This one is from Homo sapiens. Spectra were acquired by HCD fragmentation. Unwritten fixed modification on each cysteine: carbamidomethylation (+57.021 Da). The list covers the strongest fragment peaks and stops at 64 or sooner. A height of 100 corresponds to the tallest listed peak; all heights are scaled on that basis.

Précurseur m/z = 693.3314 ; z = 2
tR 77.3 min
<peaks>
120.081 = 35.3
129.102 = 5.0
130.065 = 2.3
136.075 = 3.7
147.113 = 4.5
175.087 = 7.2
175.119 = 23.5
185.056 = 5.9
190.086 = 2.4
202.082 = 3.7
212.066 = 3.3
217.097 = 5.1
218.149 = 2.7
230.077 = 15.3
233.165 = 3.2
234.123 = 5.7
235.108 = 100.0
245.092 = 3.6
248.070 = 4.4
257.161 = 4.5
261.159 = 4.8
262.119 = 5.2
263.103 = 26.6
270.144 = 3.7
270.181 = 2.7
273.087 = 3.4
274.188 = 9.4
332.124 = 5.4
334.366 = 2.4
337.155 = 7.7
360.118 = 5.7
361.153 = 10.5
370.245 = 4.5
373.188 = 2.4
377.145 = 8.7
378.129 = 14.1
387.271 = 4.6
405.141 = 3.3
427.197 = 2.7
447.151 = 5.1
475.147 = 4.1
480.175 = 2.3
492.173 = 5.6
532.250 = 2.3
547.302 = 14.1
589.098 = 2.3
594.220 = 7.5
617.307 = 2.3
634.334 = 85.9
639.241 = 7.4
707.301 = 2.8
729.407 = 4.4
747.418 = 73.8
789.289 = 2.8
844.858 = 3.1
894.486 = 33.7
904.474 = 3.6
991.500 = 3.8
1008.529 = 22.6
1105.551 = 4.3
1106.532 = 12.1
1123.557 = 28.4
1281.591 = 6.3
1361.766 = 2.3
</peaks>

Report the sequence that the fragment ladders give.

The precursor appears at m/z 693.3314 with charge 2+; its neutral mass is 1384.648 Da.

Beginning at water plus a proton (19.018), read the y ions from the C-terminus:
y1 175.119: +156.101 = R
y2 274.188: +99.069 = V
y3 387.271: +113.083 = L/I
y4 547.302: +160.031 = C(+57.02)
y5 634.334: +87.032 = S
y6 747.418: +113.084 = L/I
y7 894.486: +147.068 = F
y8 1008.529: +114.043 = N
y9 1123.557: +115.028 = perhaps D
From the final y ion to the whole peptide (MH+): 262.10 = a gap that may be D + F, or M + M (this step gives no order)

b ions: N-terminus first, starting mass one proton (1.007):
b2 263.103: +262.096 = a gap that may be D + F, or M + M (this step gives no order)
b3 378.129: +115.026 = perhaps D
b4 492.173: +114.044 = N
b5 639.241: +147.068 = F

These steps get as far as {262.096}{115.026}NFLSCLVR, leaving the gaps open. Any L could be I.

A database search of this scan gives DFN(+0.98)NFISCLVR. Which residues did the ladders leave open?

DF weighs 262.095, for the gap of 262.096.
N(+0.98) weighs 115.027, for the gap of 115.026.
Its calculated mass is 1384.645 Da, and the precursor gives 1384.648.

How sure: 99%
Matched peaks:
m/z 120.08: imm(F)
m/z 175.12: y1
m/z 202.08: internal N(+0.98)N-CO
m/z 230.08: internal N(+0.98)N
m/z 233.17: internal FI-CO
m/z 234.12: internal NF-CO
m/z 235.11: a2
m/z 245.09: b2-H2O
m/z 248.07: internal SC
m/z 257.16: y2-NH3
m/z 261.16: internal FI
m/z 262.12: internal NF
m/z 263.10: b2
m/z 274.19: y2
m/z 360.12: b3-H2O
m/z 361.15: internal ISC
m/z 370.25: y3-NH3
m/z 373.19: internal CLV
m/z 377.15: internal FN(+0.98)N
m/z 378.13: b3
m/z 387.27: y3
m/z 475.15: b4-NH3
m/z 492.17: b4
m/z 547.30: y4
m/z 617.31: y5-NH3
m/z 634.33: y5
m/z 639.24: b5
m/z 729.41: y6-H2O
m/z 747.42: y6
m/z 894.49: y7
m/z 991.50: y8-NH3
m/z 1008.53: y8
m/z 1105.55: y9-H2O
m/z 1106.53: y9-NH3
m/z 1123.56: y9